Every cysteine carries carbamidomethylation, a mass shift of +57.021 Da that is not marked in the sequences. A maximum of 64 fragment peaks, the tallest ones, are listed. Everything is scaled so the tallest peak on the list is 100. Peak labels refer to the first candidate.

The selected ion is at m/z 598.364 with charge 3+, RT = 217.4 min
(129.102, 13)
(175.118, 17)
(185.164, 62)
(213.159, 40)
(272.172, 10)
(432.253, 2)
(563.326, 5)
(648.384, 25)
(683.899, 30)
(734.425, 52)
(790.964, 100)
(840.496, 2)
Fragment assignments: 175.118 y1; 185.164 a2; 213.159 b2; 563.326 y9++; 648.384 y11++; 683.899 y12++; 734.425 y13++; 790.964 y14++; 840.496 y15++
Interpretation: LVLTAGLPWRDVALLR (high, 90%)
Chemical formula: C84H141N23O20
Calculated mass: 1792.0723 Da
Matched intensity: 93%
Protein: NAD-specific glutamate dehydrogenase (gdhB, Q88L55)
Taxon: Pseudomonas putida
Order not fixed by the main ion series: G6-L7, P8-L15

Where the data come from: The analysed material came from Pseudomonas putida KT2440. Sample conditions: strain: PaW85 (KT2440 isogenic); material: whole cells; genotype: truA deletion; medium: M9 glucose + casamino acids; time: mid-log phase. Enzymatic digestion was performed using trypsin. Spectra were acquired on LTQ Orbitrap XL.